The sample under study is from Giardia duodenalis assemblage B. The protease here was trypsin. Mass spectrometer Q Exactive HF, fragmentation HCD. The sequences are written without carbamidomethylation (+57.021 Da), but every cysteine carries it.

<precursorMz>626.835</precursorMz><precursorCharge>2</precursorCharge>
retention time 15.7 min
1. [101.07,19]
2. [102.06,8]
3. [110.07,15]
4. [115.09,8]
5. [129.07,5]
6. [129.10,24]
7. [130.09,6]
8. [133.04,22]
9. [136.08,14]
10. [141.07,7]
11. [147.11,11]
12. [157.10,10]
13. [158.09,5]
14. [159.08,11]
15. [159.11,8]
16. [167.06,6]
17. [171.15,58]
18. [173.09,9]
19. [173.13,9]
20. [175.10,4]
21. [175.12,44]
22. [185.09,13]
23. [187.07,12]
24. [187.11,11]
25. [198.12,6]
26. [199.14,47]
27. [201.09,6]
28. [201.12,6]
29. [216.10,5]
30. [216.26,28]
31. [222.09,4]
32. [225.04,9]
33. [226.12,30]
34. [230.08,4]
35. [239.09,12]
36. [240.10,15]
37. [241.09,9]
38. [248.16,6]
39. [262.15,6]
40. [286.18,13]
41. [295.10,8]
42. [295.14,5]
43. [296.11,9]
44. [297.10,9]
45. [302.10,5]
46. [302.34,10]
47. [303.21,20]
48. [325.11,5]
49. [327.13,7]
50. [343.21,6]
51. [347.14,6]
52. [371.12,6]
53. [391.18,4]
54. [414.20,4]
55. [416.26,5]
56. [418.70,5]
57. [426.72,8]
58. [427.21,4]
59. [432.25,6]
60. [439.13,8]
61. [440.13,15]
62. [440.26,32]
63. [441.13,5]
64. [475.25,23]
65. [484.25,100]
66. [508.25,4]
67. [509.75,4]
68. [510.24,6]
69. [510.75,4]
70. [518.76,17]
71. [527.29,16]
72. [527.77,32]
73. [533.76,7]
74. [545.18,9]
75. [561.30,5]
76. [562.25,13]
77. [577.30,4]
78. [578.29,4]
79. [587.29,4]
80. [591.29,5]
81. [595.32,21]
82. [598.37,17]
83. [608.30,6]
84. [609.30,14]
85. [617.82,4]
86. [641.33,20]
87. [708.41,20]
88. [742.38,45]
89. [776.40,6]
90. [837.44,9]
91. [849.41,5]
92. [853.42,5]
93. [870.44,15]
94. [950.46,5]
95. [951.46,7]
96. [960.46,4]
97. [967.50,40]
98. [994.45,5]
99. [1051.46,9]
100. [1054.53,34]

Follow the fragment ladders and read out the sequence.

The uncharged mass of the precursor at m/z 626.835 (2+) is 1251.655 Da.

y series from the C-terminal end, starting value H2O + H+ (19.018):
y1 175.12: +156.10 = R
y3 343.21: +168.09 = perhaps A + P (order unknown)
y4 440.26: +97.05 = P
y5 527.29: +87.03 = S
y6 641.33: +114.04 = N
y7 742.38: +101.05 = T
y8 870.44: +128.06 = Q
y9 967.50: +97.06 = P
y10 1054.53: +87.03 = S
How far from the last y ion to MH+? 198.13 = tentatively V + V

Reading the b ions from the N-terminus, with a proton (1.007) as the start:
b2 199.14: +198.13 = tentatively V + V
b3 286.18: +87.04 = S

From these steps alone: <gap 198.13>SPQTNSP<gap 168.09>R.

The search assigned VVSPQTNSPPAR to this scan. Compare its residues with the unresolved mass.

VV weighs 198.137, for the gap of 198.13.
PA weighs 168.090, for the gap of 168.09.
Calculated mass 1251.657 Da; observed 1251.655 Da.

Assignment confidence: firm, 99%
Assignments: 175.12 -> y1 +R, 343.21 -> y3 +PA, 440.26 -> y4 +P, 527.29 -> y5 +S, 641.33 -> y6 +N, 742.38 -> y7 +T, 870.44 -> y8 +Q, 967.50 -> y9 +P, 484.25 -> y9++, 1054.53 -> y10 +S, 527.77 -> y10++, 577.30 -> y11++ +V, 199.14 -> b2 +VV, 286.18 -> b3 +S, 158.09 -> y1-NH3, 853.42 -> y8-NH3, 426.72 -> y8-H2O++, 427.21 -> y8-NH3++, 950.46 -> y9-NH3, 475.25 -> y9-H2O++, 518.76 -> y10-H2O++, 171.15 -> a2, 157.10 -> internal-SP-CO, 159.11 -> internal-VS-CO, 185.09 -> internal-SP, 187.11 -> internal-VS, 198.12 -> internal-PQ-CO, 216.10 -> internal-TN, 226.12 -> internal-PQ, 101.07 -> immonium Q
Likely interfering peptide: ADDNEIYEKR, charge 2, m/z 626.80; its peaks: 187.07 -> b2, 302.10 -> b3, 303.21 -> y2, 432.25 -> y3, 545.18 -> b5, 595.32 -> y4, 708.41 -> y5